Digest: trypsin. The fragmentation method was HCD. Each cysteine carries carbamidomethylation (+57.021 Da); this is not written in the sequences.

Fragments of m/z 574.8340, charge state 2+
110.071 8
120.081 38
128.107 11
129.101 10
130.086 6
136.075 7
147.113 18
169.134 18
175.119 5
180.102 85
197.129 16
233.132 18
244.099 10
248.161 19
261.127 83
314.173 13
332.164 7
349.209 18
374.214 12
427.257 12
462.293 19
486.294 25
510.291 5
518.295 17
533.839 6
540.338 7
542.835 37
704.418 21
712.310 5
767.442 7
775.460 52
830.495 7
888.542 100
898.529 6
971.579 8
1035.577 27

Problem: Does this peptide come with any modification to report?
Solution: Yes. The peptide carries the following: oxidation on M2.

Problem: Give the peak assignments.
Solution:
147.113 → y1
248.161 → y2
349.209 → y3
462.293 → y4
704.418 → y6
775.460 → y7
888.542 → y8
1035.577 → y9
518.295 → y9++
261.127 → b2
374.214 → b3
129.101 → y1-H2O
130.086 → y1-NH3
971.579 → y9-CH4SO
486.294 → y9-CH4SO++
197.129 → b2-CH4SO
510.291 → b5-CH4SO
233.132 → a2
542.835 → p-CH4SO++
314.173 → LAE internal
332.164 → M[Oxidation]LA internal
427.257 → LAEI internal

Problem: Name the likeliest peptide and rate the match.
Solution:
* IM[Oxidation]LAEILTTK [99%]

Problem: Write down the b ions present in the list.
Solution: b2 and b3.